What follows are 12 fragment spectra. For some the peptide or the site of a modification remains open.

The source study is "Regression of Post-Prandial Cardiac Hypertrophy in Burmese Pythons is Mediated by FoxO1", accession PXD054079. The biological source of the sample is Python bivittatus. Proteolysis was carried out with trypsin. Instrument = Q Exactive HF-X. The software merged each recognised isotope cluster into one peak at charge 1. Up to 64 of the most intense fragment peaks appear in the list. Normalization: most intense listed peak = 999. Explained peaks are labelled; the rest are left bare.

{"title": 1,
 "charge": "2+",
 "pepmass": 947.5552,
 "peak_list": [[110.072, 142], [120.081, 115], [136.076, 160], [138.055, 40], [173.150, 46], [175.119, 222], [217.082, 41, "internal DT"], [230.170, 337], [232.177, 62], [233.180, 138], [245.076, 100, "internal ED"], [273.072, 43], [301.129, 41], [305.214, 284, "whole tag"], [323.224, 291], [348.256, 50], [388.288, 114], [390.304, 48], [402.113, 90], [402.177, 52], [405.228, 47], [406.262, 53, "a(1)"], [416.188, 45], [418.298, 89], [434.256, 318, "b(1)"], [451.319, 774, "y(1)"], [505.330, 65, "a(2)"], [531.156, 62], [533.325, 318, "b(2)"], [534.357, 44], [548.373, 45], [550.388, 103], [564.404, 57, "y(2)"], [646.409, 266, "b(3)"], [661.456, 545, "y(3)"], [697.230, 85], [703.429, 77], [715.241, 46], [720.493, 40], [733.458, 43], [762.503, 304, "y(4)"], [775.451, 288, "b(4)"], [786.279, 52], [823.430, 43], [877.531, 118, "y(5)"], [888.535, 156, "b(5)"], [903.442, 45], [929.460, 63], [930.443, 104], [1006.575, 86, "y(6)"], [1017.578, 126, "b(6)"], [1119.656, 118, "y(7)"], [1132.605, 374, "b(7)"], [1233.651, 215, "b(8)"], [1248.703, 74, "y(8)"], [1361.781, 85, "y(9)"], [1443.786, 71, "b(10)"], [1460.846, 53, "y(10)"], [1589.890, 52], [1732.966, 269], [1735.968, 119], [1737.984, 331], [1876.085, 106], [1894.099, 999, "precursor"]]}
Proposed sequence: [+304.2071]-EVIELEDTPLK[+304.2071]
Chance of being right: 99%
Modified residues: a TMTpro tag on the N-terminus and a TMTpro tag on K11; Elemental formula: C73[13C]14H146N14[15N]4O27; Mass error: +0.1 ppm; Bonds covered: 10 of 10; Protein's organism: Python bivittatus; Observed mass: 1893.096 Da

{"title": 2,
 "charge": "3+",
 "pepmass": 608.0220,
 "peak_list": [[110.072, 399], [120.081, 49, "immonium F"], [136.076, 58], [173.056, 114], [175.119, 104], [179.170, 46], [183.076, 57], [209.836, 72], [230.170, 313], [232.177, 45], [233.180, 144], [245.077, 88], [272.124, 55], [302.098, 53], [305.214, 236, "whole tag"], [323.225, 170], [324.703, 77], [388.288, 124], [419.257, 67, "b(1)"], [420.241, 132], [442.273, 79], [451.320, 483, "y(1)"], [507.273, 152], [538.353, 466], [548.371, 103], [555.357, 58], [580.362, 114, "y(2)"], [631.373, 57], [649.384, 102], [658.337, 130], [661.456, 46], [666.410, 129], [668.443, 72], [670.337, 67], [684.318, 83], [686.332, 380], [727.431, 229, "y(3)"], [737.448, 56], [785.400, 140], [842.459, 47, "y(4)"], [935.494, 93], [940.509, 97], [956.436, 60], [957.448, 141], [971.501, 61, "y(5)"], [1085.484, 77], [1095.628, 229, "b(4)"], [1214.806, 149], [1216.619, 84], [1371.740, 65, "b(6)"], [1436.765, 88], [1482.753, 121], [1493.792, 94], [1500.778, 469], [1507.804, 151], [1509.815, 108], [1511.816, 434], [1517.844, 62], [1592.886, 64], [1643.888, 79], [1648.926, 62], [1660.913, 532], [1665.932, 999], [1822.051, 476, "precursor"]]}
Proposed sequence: [+304.2071]-NK[+304.2071]EDFEK[+304.2071]
Chance of being right: 90%
Modified residues: a TMTpro tag on the N-terminus, a TMTpro tag on K2 and a TMTpro tag on K7; Elemental formula: C63[13C]21H135N13[15N]6O24; Mass error: -0.7 ppm; Bonds covered: 6 of 6; Protein's organism: Python bivittatus; Observed mass: 1821.044 Da

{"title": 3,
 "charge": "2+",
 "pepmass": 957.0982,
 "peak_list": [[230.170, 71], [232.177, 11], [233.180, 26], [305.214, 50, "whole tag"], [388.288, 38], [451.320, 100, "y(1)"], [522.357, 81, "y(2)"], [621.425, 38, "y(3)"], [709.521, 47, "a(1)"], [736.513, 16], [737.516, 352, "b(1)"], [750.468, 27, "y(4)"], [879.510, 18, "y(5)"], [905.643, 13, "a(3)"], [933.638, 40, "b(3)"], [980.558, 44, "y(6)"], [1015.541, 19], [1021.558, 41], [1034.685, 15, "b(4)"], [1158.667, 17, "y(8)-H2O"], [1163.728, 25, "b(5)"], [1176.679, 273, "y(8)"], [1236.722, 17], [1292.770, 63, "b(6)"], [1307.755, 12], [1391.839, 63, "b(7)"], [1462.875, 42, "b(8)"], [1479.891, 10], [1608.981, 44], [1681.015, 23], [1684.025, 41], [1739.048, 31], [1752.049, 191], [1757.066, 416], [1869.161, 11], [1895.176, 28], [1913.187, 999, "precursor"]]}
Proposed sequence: [+304.2071]-K[+304.2071]PVTEEVAK[+304.2071]
Chance of being right: 99%
Modified residues: a TMTpro tag on the N-terminus, a TMTpro tag on K1 and a TMTpro tag on K9; Elemental formula: C68[13C]21H152N14[15N]6O24; Mass error: +0.2 ppm; Bonds covered: 7 of 8; Protein's organism: Python bivittatus; Observed mass: 1912.182 Da

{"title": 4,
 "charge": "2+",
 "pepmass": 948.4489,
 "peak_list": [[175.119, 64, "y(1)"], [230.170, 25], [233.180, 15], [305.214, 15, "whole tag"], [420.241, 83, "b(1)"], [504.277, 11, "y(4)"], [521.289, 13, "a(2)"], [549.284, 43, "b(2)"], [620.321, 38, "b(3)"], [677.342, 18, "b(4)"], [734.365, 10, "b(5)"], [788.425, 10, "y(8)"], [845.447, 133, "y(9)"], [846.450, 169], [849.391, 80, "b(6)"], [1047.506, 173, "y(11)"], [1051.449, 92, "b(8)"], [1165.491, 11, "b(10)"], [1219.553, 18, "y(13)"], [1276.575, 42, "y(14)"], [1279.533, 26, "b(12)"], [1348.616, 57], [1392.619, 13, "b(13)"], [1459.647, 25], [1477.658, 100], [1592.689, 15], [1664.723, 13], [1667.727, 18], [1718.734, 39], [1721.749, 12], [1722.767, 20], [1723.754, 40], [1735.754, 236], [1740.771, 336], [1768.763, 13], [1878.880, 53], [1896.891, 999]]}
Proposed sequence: [+304.2071]-DEAGGDSDGGGGLSLER
Chance of being right: 99%
Modified residues: a TMTpro tag on the N-terminus; Elemental formula: C69[13C]7H123N21[15N]2O33; Mass error: +0.2 ppm; Bonds covered: 12 of 16; Protein's organism: Python bivittatus; Observed mass: 1894.883 Da

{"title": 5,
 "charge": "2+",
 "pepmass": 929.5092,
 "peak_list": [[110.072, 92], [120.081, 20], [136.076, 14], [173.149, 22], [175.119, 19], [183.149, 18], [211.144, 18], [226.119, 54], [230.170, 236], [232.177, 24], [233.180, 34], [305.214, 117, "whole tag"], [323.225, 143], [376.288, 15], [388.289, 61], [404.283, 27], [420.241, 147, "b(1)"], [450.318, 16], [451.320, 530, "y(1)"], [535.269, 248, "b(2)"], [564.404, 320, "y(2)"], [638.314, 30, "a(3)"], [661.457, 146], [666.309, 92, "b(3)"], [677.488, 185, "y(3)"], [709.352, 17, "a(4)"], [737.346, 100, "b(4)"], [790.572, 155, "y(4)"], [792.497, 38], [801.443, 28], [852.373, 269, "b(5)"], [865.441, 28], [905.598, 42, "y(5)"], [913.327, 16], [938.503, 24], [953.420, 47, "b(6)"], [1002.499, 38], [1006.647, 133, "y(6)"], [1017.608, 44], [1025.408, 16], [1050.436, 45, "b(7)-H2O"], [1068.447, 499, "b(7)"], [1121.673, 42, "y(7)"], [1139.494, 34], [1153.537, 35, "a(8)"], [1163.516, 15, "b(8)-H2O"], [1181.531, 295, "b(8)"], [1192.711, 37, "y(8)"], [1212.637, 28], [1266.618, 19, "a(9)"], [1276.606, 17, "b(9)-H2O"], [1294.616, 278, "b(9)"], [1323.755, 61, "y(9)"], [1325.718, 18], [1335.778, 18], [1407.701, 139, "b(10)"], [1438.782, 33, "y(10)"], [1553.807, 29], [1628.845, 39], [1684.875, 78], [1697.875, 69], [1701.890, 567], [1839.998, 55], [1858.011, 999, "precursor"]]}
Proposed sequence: [+304.2071]-DDMADTDIIIK[+304.2071]
Chance of being right: 99%
Modified residues: a TMTpro tag on the N-terminus and a TMTpro tag on K11; Elemental formula: C68[13C]14H138N14[15N]4O27S; Mass error: -0.7 ppm; Bonds covered: 10 of 10; Protein's organism: Python bivittatus; Observed mass: 1857.004 Da

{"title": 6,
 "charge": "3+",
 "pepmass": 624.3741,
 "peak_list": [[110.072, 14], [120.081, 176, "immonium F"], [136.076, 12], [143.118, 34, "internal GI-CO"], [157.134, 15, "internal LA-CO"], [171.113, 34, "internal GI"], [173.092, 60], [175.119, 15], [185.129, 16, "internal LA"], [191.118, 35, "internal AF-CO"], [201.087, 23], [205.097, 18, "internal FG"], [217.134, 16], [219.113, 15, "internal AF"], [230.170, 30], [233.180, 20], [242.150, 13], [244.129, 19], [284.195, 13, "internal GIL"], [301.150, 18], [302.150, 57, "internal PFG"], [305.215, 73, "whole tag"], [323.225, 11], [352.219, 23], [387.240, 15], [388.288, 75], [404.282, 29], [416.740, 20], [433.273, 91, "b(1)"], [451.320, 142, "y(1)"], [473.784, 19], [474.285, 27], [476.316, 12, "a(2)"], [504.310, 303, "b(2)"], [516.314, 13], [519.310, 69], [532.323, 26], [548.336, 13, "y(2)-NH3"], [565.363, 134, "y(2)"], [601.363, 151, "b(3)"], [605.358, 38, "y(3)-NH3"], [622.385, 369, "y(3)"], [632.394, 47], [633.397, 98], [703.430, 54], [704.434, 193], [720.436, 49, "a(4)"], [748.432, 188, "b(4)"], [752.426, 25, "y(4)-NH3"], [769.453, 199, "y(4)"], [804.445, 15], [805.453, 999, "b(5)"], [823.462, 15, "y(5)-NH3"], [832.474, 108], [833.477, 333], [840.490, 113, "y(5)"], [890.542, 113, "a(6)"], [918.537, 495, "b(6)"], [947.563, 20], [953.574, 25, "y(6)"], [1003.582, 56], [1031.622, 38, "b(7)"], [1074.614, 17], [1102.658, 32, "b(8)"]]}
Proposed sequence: [+304.2071]-QAPFGILAFGNK[+304.2071]
Chance of being right: 99%
Modified residues: a TMTpro tag on the N-terminus and a TMTpro tag on K12; Elemental formula: C76[13C]14H141N17[15N]4O21; Mass error: +2.3 ppm; Bonds covered: 11 of 11; Protein's organism: Python bivittatus; Observed mass: 1870.100 Da

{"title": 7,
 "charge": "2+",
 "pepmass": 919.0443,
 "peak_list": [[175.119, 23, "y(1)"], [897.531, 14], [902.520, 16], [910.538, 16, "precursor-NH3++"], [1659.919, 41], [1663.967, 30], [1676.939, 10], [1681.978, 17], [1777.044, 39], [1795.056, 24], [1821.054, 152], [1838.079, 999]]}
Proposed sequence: [+304.2071]-ARLEETK[+304.2071]PER
Chance of being right: 60%
Observed mass: 1836.074 Da

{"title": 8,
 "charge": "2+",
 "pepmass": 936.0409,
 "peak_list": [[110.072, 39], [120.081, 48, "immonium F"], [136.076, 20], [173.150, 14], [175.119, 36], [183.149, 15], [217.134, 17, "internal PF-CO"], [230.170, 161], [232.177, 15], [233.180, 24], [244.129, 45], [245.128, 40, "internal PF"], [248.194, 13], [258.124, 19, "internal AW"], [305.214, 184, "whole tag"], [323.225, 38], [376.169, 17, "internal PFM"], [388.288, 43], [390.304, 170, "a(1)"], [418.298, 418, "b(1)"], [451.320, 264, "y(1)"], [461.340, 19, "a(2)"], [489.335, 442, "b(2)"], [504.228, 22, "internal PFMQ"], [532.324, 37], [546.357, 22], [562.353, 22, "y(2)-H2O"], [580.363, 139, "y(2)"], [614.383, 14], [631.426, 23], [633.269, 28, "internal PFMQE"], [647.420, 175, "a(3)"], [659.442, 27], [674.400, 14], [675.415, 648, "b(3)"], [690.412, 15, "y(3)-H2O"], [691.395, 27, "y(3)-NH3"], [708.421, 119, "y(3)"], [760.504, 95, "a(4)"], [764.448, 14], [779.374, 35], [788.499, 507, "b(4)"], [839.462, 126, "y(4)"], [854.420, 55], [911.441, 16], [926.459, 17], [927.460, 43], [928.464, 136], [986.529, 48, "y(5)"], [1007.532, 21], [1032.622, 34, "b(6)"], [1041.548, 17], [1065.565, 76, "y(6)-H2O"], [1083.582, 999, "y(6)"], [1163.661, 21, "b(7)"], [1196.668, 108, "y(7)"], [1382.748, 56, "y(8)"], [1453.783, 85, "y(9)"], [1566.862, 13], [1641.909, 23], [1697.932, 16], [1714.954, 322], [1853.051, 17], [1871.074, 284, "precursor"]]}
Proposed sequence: [+304.2071]-IAWIPFMQEK[+304.2071]
Chance of being right: 99%
Modified residues: a TMTpro tag on the N-terminus and a TMTpro tag on K10; Elemental formula: C77[13C]14H141N15[15N]4O20S; Mass error: +0.0 ppm; Bonds covered: 9 of 9; Protein's organism: Python bivittatus; Observed mass: 1870.067 Da

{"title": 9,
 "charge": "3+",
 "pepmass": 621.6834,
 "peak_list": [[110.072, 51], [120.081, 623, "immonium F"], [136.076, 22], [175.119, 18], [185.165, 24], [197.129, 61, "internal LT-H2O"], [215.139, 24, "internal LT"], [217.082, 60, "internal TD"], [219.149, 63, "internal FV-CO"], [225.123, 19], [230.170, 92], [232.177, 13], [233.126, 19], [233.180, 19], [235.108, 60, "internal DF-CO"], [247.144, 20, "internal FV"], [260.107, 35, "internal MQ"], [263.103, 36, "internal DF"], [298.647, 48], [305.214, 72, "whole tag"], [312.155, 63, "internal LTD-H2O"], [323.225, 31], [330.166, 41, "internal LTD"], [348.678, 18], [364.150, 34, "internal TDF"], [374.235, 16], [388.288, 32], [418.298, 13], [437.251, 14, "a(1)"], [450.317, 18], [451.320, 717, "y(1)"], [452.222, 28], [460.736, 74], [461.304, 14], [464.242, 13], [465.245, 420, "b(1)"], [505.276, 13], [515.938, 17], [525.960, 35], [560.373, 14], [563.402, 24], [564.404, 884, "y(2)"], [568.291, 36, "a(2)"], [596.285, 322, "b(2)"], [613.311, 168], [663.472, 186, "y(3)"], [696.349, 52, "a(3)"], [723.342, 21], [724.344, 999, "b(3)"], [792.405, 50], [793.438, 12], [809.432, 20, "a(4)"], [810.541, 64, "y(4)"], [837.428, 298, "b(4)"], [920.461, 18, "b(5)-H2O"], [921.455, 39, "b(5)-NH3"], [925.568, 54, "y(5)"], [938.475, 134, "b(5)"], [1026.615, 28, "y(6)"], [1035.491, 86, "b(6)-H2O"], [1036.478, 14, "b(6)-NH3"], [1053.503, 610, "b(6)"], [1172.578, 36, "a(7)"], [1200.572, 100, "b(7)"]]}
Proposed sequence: [+304.2071]-C[+57.0215]MQLTDFVLK[+304.2071]
Chance of being right: 99%
Modified residues: a TMTpro tag on the N-terminus, carbamidomethylation on C1 and a TMTpro tag on K10; Elemental formula: C71[13C]14H141N15[15N]4O22S2; Mass error: -0.4 ppm; Bonds covered: 9 of 9; Protein's organism: Python bivittatus; Observed mass: 1862.028 Da

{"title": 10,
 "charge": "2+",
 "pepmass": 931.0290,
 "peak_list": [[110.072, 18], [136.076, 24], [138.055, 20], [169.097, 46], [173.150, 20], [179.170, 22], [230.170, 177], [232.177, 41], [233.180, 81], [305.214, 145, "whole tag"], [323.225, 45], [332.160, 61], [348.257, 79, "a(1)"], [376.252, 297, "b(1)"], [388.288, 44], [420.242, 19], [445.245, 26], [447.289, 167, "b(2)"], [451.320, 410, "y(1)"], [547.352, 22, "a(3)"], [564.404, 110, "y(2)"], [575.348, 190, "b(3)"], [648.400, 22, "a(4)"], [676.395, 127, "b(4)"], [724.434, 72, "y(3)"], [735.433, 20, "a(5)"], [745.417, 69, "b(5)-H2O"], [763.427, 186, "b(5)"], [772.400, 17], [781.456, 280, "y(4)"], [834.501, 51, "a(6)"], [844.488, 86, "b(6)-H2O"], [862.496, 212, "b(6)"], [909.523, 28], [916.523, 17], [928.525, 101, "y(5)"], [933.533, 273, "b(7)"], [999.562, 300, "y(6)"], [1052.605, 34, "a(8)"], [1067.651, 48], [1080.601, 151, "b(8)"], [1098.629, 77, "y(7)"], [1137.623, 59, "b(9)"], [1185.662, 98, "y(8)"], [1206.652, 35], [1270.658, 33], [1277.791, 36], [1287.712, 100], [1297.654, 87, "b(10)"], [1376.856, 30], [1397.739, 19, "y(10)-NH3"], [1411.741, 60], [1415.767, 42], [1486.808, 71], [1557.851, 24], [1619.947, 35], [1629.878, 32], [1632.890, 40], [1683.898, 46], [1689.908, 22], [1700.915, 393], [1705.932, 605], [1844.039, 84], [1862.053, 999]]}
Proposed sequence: [+304.2071]-AAQTSVAFGC[+57.0215]IK[+304.2071]
Chance of being right: 99%
Modified residues: a TMTpro tag on the N-terminus, carbamidomethylation on C10 and a TMTpro tag on K12; Elemental formula: C70[13C]14H139N17[15N]4O23S; Mass error: +0.5 ppm; Bonds covered: 11 of 11; Protein's organism: Python bivittatus; Observed mass: 1860.043 Da

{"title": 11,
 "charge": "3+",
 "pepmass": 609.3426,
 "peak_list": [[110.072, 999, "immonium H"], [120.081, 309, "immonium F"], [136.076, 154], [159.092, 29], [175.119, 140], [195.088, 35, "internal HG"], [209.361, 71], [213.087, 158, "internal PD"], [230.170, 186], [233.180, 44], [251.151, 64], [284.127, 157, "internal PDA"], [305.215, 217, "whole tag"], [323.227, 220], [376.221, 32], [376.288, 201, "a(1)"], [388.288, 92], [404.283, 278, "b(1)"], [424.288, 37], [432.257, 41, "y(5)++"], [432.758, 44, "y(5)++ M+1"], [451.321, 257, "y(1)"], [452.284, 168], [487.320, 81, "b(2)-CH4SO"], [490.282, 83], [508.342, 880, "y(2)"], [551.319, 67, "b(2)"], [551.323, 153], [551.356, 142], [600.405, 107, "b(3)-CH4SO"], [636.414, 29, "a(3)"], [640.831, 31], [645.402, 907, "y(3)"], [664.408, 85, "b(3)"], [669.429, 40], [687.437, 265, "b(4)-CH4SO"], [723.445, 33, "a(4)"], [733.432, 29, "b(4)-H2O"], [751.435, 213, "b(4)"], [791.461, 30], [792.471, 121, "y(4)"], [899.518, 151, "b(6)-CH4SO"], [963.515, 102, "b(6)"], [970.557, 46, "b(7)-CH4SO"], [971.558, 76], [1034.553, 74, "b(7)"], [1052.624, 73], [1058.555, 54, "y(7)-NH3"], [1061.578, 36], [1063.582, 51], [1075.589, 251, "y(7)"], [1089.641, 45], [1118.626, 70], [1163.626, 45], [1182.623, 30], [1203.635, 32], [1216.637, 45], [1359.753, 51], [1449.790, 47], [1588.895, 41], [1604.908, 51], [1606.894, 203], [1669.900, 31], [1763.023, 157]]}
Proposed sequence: [+304.2071]-VM[+15.9949]LSPDAFHGK[+304.2071]
Chance of being right: 99%
Modified residues: a TMTpro tag on the N-terminus, oxidation on M2 and a TMTpro tag on K11; Elemental formula: C70[13C]14H134N16[15N]4O22S; Mass error: +0.3 ppm; Bonds covered: 9 of 10; Protein's organism: Python bivittatus; Observed mass: 1825.006 Da

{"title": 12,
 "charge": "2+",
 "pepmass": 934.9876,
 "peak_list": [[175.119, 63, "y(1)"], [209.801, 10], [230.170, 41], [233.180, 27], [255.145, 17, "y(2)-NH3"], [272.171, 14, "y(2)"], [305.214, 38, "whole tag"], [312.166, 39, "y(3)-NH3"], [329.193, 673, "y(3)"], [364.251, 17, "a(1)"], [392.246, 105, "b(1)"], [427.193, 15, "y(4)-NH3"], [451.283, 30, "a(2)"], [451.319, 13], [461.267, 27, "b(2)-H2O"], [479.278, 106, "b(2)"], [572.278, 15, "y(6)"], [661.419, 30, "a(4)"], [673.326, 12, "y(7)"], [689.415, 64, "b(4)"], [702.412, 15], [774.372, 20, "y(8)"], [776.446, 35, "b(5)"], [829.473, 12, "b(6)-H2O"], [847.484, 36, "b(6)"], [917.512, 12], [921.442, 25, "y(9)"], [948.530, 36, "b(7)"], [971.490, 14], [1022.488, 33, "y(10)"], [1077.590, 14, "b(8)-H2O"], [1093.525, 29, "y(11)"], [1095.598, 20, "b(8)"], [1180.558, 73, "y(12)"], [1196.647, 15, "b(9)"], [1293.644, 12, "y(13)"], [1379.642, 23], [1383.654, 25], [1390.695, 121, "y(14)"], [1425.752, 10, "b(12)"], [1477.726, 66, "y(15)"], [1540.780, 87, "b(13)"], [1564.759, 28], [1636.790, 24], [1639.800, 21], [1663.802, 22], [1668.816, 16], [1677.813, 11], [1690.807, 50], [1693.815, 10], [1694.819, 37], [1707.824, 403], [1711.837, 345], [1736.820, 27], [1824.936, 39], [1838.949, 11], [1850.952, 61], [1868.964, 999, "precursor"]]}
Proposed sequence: [+304.2071]-SSPISATFTTGADGPR
Chance of being right: 99%
Modified residues: a TMTpro tag on the N-terminus; Elemental formula: C74[13C]7H130N20[15N]2O28; Mass error: +0.3 ppm; Bonds covered: 14 of 15; Protein's organism: Python bivittatus; Observed mass: 1867.961 Da